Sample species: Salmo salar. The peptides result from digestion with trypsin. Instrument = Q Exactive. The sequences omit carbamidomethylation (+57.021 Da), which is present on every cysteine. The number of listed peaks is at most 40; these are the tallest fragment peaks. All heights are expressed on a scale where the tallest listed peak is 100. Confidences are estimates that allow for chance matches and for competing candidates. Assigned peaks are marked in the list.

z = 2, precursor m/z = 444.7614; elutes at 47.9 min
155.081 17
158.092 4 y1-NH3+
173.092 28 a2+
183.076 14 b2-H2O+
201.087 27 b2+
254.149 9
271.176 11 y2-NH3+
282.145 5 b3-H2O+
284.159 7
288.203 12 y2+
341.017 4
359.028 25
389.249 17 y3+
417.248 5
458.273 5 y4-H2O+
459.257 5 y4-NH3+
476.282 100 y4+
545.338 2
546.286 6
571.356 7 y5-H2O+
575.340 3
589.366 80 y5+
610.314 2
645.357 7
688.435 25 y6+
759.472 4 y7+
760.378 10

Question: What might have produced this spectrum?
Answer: EAVLSTLR
ID confidence: very high

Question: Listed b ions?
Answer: b2.

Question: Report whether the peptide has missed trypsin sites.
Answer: No.